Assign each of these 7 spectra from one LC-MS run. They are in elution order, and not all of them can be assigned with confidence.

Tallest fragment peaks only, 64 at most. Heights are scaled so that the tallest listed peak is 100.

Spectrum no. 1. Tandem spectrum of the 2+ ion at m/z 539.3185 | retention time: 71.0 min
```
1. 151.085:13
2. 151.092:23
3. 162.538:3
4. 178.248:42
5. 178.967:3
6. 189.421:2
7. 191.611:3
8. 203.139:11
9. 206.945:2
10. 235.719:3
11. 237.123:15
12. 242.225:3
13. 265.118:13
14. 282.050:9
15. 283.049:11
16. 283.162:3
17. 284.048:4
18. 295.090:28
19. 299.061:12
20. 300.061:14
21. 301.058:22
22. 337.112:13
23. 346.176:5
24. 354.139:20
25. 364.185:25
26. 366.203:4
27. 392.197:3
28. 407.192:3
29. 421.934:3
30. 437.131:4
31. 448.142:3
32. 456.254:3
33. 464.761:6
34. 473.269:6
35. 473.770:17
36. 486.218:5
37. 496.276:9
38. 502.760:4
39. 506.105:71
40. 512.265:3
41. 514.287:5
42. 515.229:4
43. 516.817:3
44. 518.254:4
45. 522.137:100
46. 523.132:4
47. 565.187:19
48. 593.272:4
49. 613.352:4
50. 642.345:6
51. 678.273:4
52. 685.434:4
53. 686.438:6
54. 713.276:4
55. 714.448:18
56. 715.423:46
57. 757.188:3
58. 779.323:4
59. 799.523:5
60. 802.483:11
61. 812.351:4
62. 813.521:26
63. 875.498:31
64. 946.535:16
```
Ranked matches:
1) TYVLRLEAI	0.99
Calculated monoisotopic mass: 1076.6230 Da
Mass error: -0.5 ppm
Protein's organism: Homo sapiens
Explained peaks:
```
1. 151.085:13 (?)
2. 151.092:23 (?)
3. 162.538:3 (?)
4. 178.248:42 (?)
5. 178.967:3 (?)
6. 189.421:2 (?)
7. 191.611:3 (?)
8. 203.139:11 (y2)
9. 206.945:2 (?)
10. 235.719:3 (?)
11. 237.123:15 (a2)
12. 242.225:3 (?)
13. 265.118:13 (b2)
14. 282.050:9 (?)
15. 283.049:11 (?)
16. 283.162:3 (?)
17. 284.048:4 (?)
18. 295.090:28 (?)
19. 299.061:12 (?)
20. 300.061:14 (?)
21. 301.058:22 (?)
22. 337.112:13 (?)
23. 346.176:5 (b3-H2O)
24. 354.139:20 (?)
25. 364.185:25 (b3)
26. 366.203:4 (?)
27. 392.197:3 (?)
28. 407.192:3 (?)
29. 421.934:3 (?)
30. 437.131:4 (?)
31. 448.142:3 (?)
32. 456.254:3 (?)
33. 464.761:6 (b8-H2O^2)
34. 473.269:6 (?)
35. 473.770:17 (b8^2)
36. 486.218:5 (?)
37. 496.276:9 (?)
38. 502.760:4 (?)
39. 506.105:71 (?)
40. 512.265:3 (?)
41. 514.287:5 (?)
42. 515.229:4 (?)
43. 516.817:3 (?)
44. 518.254:4 (?)
45. 522.137:100 (?)
46. 523.132:4 (?)
47. 565.187:19 (?)
48. 593.272:4 (?)
49. 613.352:4 (?)
50. 642.345:6 (?)
51. 678.273:4 (?)
52. 685.434:4 (?)
53. 686.438:6 (?)
54. 713.276:4 (?)
55. 714.448:18 (y6)
56. 715.423:46 (?)
57. 757.188:3 (?)
58. 779.323:4 (?)
59. 799.523:5 (?)
60. 802.483:11 (?)
61. 812.351:4 (?)
62. 813.521:26 (y7)
63. 875.498:31 (b7)
64. 946.535:16 (b8)
```

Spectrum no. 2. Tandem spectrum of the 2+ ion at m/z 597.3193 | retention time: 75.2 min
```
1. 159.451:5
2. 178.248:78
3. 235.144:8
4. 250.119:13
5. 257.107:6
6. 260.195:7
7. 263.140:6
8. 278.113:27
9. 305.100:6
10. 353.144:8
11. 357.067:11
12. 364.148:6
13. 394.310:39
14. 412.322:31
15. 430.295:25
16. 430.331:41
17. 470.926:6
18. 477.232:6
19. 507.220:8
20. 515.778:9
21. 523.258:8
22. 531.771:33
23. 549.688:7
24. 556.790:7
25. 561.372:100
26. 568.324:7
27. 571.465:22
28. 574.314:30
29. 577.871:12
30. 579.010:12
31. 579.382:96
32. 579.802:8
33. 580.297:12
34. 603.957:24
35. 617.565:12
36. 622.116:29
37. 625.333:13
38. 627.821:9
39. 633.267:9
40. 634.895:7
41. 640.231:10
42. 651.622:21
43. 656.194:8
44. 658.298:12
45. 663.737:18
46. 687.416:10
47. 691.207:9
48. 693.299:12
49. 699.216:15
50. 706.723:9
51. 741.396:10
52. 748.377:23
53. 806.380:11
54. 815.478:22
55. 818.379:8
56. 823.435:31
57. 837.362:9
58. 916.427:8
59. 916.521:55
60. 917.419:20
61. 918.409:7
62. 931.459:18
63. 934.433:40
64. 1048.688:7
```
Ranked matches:
1) NYTQWLQKL	0.99
Calculated monoisotopic mass: 1192.6241 Da
Mass error: -0.0 ppm
Protein's organism: Homo sapiens
Explained peaks:
```
1. 159.451:5 (?)
2. 178.248:78 (?)
3. 235.144:8 (?)
4. 250.119:13 (a2)
5. 257.107:6 (?)
6. 260.195:7 (y2)
7. 263.140:6 (?)
8. 278.113:27 (b2)
9. 305.100:6 (?)
10. 353.144:8 (?)
11. 357.067:11 (?)
12. 364.148:6 (?)
13. 394.310:39 (?)
14. 412.322:31 (?)
15. 430.295:25 (?)
16. 430.331:41 (?)
17. 470.926:6 (?)
18. 477.232:6 (?)
19. 507.220:8 (b4)
20. 515.778:9 (?)
21. 523.258:8 (b8-NH3^2)
22. 531.771:33 (b8^2)
23. 549.688:7 (?)
24. 556.790:7 (?)
25. 561.372:100 (?)
26. 568.324:7 (?)
27. 571.465:22 (?)
28. 574.314:30 (?)
29. 577.871:12 (?)
30. 579.010:12 (?)
31. 579.382:96 (?)
32. 579.802:8 (?)
33. 580.297:12 (?)
34. 603.957:24 (?)
35. 617.565:12 (?)
36. 622.116:29 (?)
37. 625.333:13 (?)
38. 627.821:9 (?)
39. 633.267:9 (?)
40. 634.895:7 (?)
41. 640.231:10 (?)
42. 651.622:21 (?)
43. 656.194:8 (?)
44. 658.298:12 (?)
45. 663.737:18 (?)
46. 687.416:10 (y5)
47. 691.207:9 (?)
48. 693.299:12 (b5)
49. 699.216:15 (?)
50. 706.723:9 (?)
51. 741.396:10 (?)
52. 748.377:23 (?)
53. 806.380:11 (b6)
54. 815.478:22 (y6)
55. 818.379:8 (?)
56. 823.435:31 (?)
57. 837.362:9 (?)
58. 916.427:8 (b7-H2O)
59. 916.521:55 (y7)
60. 917.419:20 (b7-NH3)
61. 918.409:7 (?)
62. 931.459:18 (?)
63. 934.433:40 (b7)
64. 1048.688:7 (?)
```

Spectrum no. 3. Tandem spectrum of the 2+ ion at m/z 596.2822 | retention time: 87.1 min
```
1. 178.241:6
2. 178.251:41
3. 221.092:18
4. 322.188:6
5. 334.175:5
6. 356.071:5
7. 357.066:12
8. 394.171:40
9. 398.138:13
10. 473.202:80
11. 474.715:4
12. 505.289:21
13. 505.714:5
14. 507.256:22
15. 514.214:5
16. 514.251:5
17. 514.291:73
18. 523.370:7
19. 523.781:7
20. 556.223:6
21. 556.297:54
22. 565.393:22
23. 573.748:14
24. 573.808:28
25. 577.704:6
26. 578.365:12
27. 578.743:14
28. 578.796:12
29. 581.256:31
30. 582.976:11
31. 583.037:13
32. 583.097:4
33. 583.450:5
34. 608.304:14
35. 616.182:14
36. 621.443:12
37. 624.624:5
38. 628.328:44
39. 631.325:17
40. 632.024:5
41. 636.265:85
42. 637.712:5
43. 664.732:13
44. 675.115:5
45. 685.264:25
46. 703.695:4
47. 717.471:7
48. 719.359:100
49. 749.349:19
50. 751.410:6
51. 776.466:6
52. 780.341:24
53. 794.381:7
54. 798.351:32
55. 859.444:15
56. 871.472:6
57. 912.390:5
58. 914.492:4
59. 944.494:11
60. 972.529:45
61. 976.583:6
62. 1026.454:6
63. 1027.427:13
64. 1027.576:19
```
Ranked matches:
1) EEAIIYSYGF	0.90
Calculated monoisotopic mass: 1190.5496 Da
Mass error: +0.2 ppm
Protein's organism: Homo sapiens
Explained peaks:
```
1. 178.241:6 (?)
2. 178.251:41 (?)
3. 221.092:18 (?)
4. 322.188:6 (?)
5. 334.175:5 (?)
6. 356.071:5 (?)
7. 357.066:12 (?)
8. 394.171:40 (?)
9. 398.138:13 (?)
10. 473.202:80 (y4)
11. 474.715:4 (?)
12. 505.289:21 (?)
13. 505.714:5 (?)
14. 507.256:22 (?)
15. 514.214:5 (?)
16. 514.251:5 (?)
17. 514.291:73 (?)
18. 523.370:7 (?)
19. 523.781:7 (?)
20. 556.223:6 (?)
21. 556.297:54 (b5)
22. 565.393:22 (?)
23. 573.748:14 (?)
24. 573.808:28 (?)
25. 577.704:6 (?)
26. 578.365:12 (?)
27. 578.743:14 (?)
28. 578.796:12 (?)
29. 581.256:31 (?)
30. 582.976:11 (?)
31. 583.037:13 (?)
32. 583.097:4 (?)
33. 583.450:5 (?)
34. 608.304:14 (?)
35. 616.182:14 (?)
36. 621.443:12 (?)
37. 624.624:5 (?)
38. 628.328:44 (?)
39. 631.325:17 (?)
40. 632.024:5 (?)
41. 636.265:85 (y5)
42. 637.712:5 (?)
43. 664.732:13 (?)
44. 675.115:5 (?)
45. 685.264:25 (?)
46. 703.695:4 (?)
47. 717.471:7 (?)
48. 719.359:100 (b6)
49. 749.349:19 (y6)
50. 751.410:6 (?)
51. 776.466:6 (?)
52. 780.341:24 (?)
53. 794.381:7 (?)
54. 798.351:32 (?)
55. 859.444:15 (?)
56. 871.472:6 (?)
57. 912.390:5 (?)
58. 914.492:4 (?)
59. 944.494:11 (?)
60. 972.529:45 (?)
61. 976.583:6 (?)
62. 1026.454:6 (?)
63. 1027.427:13 (?)
64. 1027.576:19 (?)
```
Likely interfering peptide: SYM[+15.9949]WTINNF (2+, m/z 596.26): y3 394.171, b3 398.138, y4 507.256, y5 608.304, b5 685.264, y6 794.381, b6 798.351, b7 912.390

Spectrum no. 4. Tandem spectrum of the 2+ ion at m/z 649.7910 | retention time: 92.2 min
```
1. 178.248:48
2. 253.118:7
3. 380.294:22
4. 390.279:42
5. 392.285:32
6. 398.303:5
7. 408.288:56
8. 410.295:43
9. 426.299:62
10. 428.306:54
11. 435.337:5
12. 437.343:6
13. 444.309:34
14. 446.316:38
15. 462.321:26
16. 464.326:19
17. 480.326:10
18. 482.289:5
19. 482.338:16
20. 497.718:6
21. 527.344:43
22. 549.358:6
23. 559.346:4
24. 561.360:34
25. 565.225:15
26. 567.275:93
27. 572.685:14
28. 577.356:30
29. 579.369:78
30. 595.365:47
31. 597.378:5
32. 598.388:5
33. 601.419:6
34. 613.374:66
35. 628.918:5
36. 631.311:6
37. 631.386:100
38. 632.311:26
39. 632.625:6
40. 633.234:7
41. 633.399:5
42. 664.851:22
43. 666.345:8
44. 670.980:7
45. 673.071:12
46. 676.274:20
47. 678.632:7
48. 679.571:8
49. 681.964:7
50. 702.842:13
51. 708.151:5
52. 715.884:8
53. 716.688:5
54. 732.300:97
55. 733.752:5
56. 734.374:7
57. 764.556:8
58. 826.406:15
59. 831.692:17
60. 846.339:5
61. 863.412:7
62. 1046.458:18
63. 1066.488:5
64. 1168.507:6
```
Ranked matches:
1) AEWDMVNTVSF	0.90
Calculated monoisotopic mass: 1297.5649 Da
Mass error: +2.0 ppm
Protein's organism: Homo sapiens
Explained peaks:
```
1. 178.248:48 (?)
2. 253.118:7 (y2)
3. 380.294:22 (?)
4. 390.279:42 (?)
5. 392.285:32 (?)
6. 398.303:5 (?)
7. 408.288:56 (?)
8. 410.295:43 (?)
9. 426.299:62 (?)
10. 428.306:54 (?)
11. 435.337:5 (?)
12. 437.343:6 (?)
13. 444.309:34 (?)
14. 446.316:38 (?)
15. 462.321:26 (?)
16. 464.326:19 (?)
17. 480.326:10 (?)
18. 482.289:5 (?)
19. 482.338:16 (?)
20. 497.718:6 (?)
21. 527.344:43 (?)
22. 549.358:6 (?)
23. 559.346:4 (?)
24. 561.360:34 (?)
25. 565.225:15 (?)
26. 567.275:93 (y5)
27. 572.685:14 (?)
28. 577.356:30 (?)
29. 579.369:78 (?)
30. 595.365:47 (?)
31. 597.378:5 (?)
32. 598.388:5 (?)
33. 601.419:6 (?)
34. 613.374:66 (?)
35. 628.918:5 (?)
36. 631.311:6 (?)
37. 631.386:100 (?)
38. 632.311:26 (?)
39. 632.625:6 (?)
40. 633.234:7 (b5)
41. 633.399:5 (?)
42. 664.851:22 (?)
43. 666.345:8 (y6)
44. 670.980:7 (?)
45. 673.071:12 (?)
46. 676.274:20 (?)
47. 678.632:7 (?)
48. 679.571:8 (?)
49. 681.964:7 (?)
50. 702.842:13 (?)
51. 708.151:5 (?)
52. 715.884:8 (?)
53. 716.688:5 (?)
54. 732.300:97 (b6)
55. 733.752:5 (?)
56. 734.374:7 (?)
57. 764.556:8 (?)
58. 826.406:15 (?)
59. 831.692:17 (?)
60. 846.339:5 (b7)
61. 863.412:7 (?)
62. 1046.458:18 (b9)
63. 1066.488:5 (?)
64. 1168.507:6 (?)
```

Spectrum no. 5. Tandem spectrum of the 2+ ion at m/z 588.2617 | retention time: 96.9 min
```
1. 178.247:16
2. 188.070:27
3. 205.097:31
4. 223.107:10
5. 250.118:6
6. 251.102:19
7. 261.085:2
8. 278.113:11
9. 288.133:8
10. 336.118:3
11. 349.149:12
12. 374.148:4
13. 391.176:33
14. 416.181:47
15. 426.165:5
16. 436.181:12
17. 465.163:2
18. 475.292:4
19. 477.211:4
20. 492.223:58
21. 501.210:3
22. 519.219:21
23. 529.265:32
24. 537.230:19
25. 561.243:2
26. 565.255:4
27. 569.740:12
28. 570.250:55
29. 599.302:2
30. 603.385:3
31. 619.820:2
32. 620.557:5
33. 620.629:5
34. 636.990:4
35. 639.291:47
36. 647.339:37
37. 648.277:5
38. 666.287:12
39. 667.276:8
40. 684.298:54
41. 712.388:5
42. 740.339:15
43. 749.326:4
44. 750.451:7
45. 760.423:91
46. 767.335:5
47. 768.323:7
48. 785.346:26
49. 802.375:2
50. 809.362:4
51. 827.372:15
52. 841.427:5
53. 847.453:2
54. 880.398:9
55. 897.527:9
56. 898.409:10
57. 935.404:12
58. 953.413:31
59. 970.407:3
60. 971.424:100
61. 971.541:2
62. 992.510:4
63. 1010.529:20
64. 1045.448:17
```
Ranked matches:
1) NYASTFTWW	0.99
Calculated monoisotopic mass: 1174.5084 Da
Mass error: +0.4 ppm
Protein's organism: Homo sapiens
Explained peaks:
```
1. 178.247:16 (?)
2. 188.070:27 (?)
3. 205.097:31 (y1)
4. 223.107:10 (?)
5. 250.118:6 (a2)
6. 251.102:19 (?)
7. 261.085:2 (b2-NH3)
8. 278.113:11 (b2)
9. 288.133:8 (internal TW)
10. 336.118:3 (?)
11. 349.149:12 (b3)
12. 374.148:4 (?)
13. 391.176:33 (y2)
14. 416.181:47 (?)
15. 426.165:5 (?)
16. 436.181:12 (b4)
17. 465.163:2 (?)
18. 475.292:4 (?)
19. 477.211:4 (?)
20. 492.223:58 (y3)
21. 501.210:3 (?)
22. 519.219:21 (b5-H2O)
23. 529.265:32 (?)
24. 537.230:19 (b5)
25. 561.243:2 (?)
26. 565.255:4 (?)
27. 569.740:12 (?)
28. 570.250:55 (?)
29. 599.302:2 (?)
30. 603.385:3 (?)
31. 619.820:2 (?)
32. 620.557:5 (?)
33. 620.629:5 (?)
34. 636.990:4 (?)
35. 639.291:47 (y4)
36. 647.339:37 (?)
37. 648.277:5 (?)
38. 666.287:12 (b6-H2O)
39. 667.276:8 (b6-NH3)
40. 684.298:54 (b6)
41. 712.388:5 (?)
42. 740.339:15 (y5)
43. 749.326:4 (?)
44. 750.451:7 (?)
45. 760.423:91 (?)
46. 767.335:5 (b7-H2O)
47. 768.323:7 (b7-NH3)
48. 785.346:26 (b7)
49. 802.375:2 (?)
50. 809.362:4 (y6-H2O)
51. 827.372:15 (y6)
52. 841.427:5 (?)
53. 847.453:2 (?)
54. 880.398:9 (y7-H2O)
55. 897.527:9 (?)
56. 898.409:10 (y7)
57. 935.404:12 (?)
58. 953.413:31 (b8-H2O)
59. 970.407:3 (?)
60. 971.424:100 (b8)
61. 971.541:2 (?)
62. 992.510:4 (?)
63. 1010.529:20 (?)
64. 1045.448:17 (?)
```

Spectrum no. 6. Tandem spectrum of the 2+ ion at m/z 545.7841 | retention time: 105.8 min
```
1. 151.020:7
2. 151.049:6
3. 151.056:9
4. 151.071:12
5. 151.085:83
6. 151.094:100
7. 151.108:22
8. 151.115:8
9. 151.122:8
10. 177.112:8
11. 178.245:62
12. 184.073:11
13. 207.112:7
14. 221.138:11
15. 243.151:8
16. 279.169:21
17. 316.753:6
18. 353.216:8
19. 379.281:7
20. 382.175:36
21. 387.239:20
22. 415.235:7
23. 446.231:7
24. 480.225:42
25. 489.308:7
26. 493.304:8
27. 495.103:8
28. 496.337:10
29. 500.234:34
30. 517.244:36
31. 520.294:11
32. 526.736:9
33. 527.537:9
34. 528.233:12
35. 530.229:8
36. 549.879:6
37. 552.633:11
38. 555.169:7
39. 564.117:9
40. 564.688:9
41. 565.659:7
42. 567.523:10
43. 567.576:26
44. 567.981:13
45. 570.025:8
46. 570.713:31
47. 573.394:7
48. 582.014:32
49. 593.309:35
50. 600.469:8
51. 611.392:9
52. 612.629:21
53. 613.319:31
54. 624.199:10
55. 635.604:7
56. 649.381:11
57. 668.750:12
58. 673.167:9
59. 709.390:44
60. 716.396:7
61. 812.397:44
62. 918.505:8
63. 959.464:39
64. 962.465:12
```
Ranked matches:
1) AYFYGPIFI	0.95
Calculated monoisotopic mass: 1089.5535 Da
Mass error: +0.1 ppm
Protein's organism: Homo sapiens
Explained peaks:
```
1. 151.020:7 (?)
2. 151.049:6 (?)
3. 151.056:9 (?)
4. 151.071:12 (?)
5. 151.085:83 (?)
6. 151.094:100 (?)
7. 151.108:22 (?)
8. 151.115:8 (?)
9. 151.122:8 (?)
10. 177.112:8 (?)
11. 178.245:62 (?)
12. 184.073:11 (?)
13. 207.112:7 (a2)
14. 221.138:11 (?)
15. 243.151:8 (?)
16. 279.169:21 (y2)
17. 316.753:6 (?)
18. 353.216:8 (?)
19. 379.281:7 (?)
20. 382.175:36 (b3)
21. 387.239:20 (?)
22. 415.235:7 (?)
23. 446.231:7 (?)
24. 480.225:42 (?)
25. 489.308:7 (y4)
26. 493.304:8 (?)
27. 495.103:8 (?)
28. 496.337:10 (?)
29. 500.234:34 (?)
30. 517.244:36 (?)
31. 520.294:11 (?)
32. 526.736:9 (?)
33. 527.537:9 (?)
34. 528.233:12 (?)
35. 530.229:8 (?)
36. 549.879:6 (?)
37. 552.633:11 (?)
38. 555.169:7 (?)
39. 564.117:9 (?)
40. 564.688:9 (?)
41. 565.659:7 (?)
42. 567.523:10 (?)
43. 567.576:26 (?)
44. 567.981:13 (?)
45. 570.025:8 (?)
46. 570.713:31 (?)
47. 573.394:7 (?)
48. 582.014:32 (?)
49. 593.309:35 (?)
50. 600.469:8 (?)
51. 611.392:9 (?)
52. 612.629:21 (?)
53. 613.319:31 (?)
54. 624.199:10 (?)
55. 635.604:7 (?)
56. 649.381:11 (?)
57. 668.750:12 (?)
58. 673.167:9 (?)
59. 709.390:44 (y6)
60. 716.396:7 (?)
61. 812.397:44 (b7)
62. 918.505:8 (?)
63. 959.464:39 (b8)
64. 962.465:12 (?)
```
Likely interfering peptide: GELAELFQW (2+, m/z 546.77): y3 480.225, b5 500.234, y4 593.309, b6 613.319

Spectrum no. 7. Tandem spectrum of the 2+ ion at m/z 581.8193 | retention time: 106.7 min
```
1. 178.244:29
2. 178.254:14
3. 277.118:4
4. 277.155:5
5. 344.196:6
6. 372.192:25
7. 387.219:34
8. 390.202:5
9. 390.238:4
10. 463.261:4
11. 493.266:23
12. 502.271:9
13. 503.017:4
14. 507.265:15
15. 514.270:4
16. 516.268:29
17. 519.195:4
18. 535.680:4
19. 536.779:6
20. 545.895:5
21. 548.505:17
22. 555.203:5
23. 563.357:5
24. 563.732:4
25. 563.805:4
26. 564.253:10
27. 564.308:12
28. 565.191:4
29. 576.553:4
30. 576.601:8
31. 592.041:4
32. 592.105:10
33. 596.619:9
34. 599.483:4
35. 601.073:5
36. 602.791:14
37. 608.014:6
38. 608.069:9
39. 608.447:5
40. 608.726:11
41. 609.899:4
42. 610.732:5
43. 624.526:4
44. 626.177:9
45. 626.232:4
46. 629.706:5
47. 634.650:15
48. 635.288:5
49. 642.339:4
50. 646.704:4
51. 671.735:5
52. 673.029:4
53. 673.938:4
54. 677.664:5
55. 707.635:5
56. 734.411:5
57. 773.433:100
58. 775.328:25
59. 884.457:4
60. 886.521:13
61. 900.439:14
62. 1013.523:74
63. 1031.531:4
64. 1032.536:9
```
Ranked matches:
1) EFLLRNSQR	0.25
2) another sequence or form	0.75
Explained peaks:
```
1. 178.244:29 (?)
2. 178.254:14 (?)
3. 277.118:4 (b2)
4. 277.155:5 (?)
5. 344.196:6 (?)
6. 372.192:25 (b3-H2O)
7. 387.219:34 (b6^2)
8. 390.202:5 (b3)
9. 390.238:4 (?)
10. 463.261:4 (?)
11. 493.266:23 (?)
12. 502.271:9 (?)
13. 503.017:4 (?)
14. 507.265:15 (?)
15. 514.270:4 (?)
16. 516.268:29 (?)
17. 519.195:4 (?)
18. 535.680:4 (?)
19. 536.779:6 (?)
20. 545.895:5 (?)
21. 548.505:17 (?)
22. 555.203:5 (?)
23. 563.357:5 (?)
24. 563.732:4 (?)
25. 563.805:4 (?)
26. 564.253:10 (?)
27. 564.308:12 (?)
28. 565.191:4 (?)
29. 576.553:4 (?)
30. 576.601:8 (?)
31. 592.041:4 (?)
32. 592.105:10 (?)
33. 596.619:9 (?)
34. 599.483:4 (?)
35. 601.073:5 (?)
36. 602.791:14 (?)
37. 608.014:6 (?)
38. 608.069:9 (?)
39. 608.447:5 (?)
40. 608.726:11 (?)
41. 609.899:4 (?)
42. 610.732:5 (?)
43. 624.526:4 (?)
44. 626.177:9 (?)
45. 626.232:4 (?)
46. 629.706:5 (?)
47. 634.650:15 (?)
48. 635.288:5 (?)
49. 642.339:4 (y5-H2O)
50. 646.704:4 (?)
51. 671.735:5 (?)
52. 673.029:4 (?)
53. 673.938:4 (?)
54. 677.664:5 (?)
55. 707.635:5 (?)
56. 734.411:5 (?)
57. 773.433:100 (b6)
58. 775.328:25 (?)
59. 884.457:4 (?)
60. 886.521:13 (y7)
61. 900.439:14 (?)
62. 1013.523:74 (?)
63. 1031.531:4 (?)
64. 1032.536:9 (?)
```

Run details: Species sampled: Homo sapiens. Immunopeptidome study searching for HLA class I ligands derived from upstream open reading frames (uORFs) in malignant and benign tissues to find tumor-associated antigens. This deposit holds only benign CD34-enriched hematopoietic progenitor cells from five donors, each measured in 3 to 5 technical replicate injections. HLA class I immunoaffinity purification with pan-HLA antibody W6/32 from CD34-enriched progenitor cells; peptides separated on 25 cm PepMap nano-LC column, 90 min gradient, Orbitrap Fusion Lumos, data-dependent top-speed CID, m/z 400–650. Sample conditions: material: CD34-enriched hematopoietic progenitor cells from mobilized blood; clinical group: benign (no hematological malignancy); extract: HLA class I peptides (W6/32 immunoaffinity); method: nano-LC-MS/MS, Orbitrap Fusion Lumos, CID, positive. The samples were not digested with a protease. Dissociation method: CID.